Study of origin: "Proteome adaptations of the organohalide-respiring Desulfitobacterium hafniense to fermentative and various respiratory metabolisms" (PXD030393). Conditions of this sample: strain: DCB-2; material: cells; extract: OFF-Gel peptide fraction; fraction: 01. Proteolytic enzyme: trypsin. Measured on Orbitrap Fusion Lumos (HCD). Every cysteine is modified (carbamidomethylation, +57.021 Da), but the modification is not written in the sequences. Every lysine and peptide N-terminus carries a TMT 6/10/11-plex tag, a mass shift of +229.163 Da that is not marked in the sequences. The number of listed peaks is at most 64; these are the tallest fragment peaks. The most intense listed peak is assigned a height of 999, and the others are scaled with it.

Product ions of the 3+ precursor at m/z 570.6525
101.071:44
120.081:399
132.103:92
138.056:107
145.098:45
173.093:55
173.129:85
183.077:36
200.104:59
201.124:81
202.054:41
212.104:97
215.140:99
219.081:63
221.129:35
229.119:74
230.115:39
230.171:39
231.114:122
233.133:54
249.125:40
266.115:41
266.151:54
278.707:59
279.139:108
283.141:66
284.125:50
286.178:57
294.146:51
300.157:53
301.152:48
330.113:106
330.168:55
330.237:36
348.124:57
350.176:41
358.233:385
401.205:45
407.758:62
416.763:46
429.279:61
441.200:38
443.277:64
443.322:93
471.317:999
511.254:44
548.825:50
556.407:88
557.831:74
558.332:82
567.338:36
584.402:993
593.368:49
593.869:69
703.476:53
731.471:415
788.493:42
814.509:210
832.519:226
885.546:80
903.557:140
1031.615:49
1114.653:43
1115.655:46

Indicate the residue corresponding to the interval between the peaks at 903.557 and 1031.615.
Peak-to-peak difference 128.058; matches glutamine (Q), residue mass 128.059.

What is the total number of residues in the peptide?
A total of 13 residues.

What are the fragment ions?
y(1) 132.103, y(2) 279.139, y(3) 350.176, b(1) 358.233, b(2) 471.317, b(3) 584.402, b(4) 731.471, b(5) 832.519, b(6) 903.557, b(7) 1031.615, y(2)-CH4SO 215.140, y(3)-CH4SO 286.178, b(5)-H2O 814.509, b(6)-H2O 885.546, b(8)-H2O 1114.653, a(1) 330.237, a(2) 443.322, a(3) 556.407, a(4) 703.476, int(TA-CO) 145.098, int(TA) 173.093, int(TV-CO) 173.129, int(AQ) 200.104, int(TV) 201.124, int(QT-H2O) 212.104, int(AM(ox)) 219.081, int(FT-CO) 221.129, int(VE) 229.119, int(QT) 230.115, int(FT-H2O) 231.114, int(FT) 249.125, int(TAQ-H2O) 283.141, int(VEA) 300.157, int(TAQ) 301.152, int(EAM(ox)-H2O) 330.113, int(TVE) 330.168, int(EAM(ox)) 348.124, int(TVEA) 401.205, immonium Q 101.071, immonium F 120.081, whole tag 230.171, b(8)-H2O+i 1115.655

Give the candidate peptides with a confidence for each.
1. QLIFTAQTVEAM(ox)I, 99%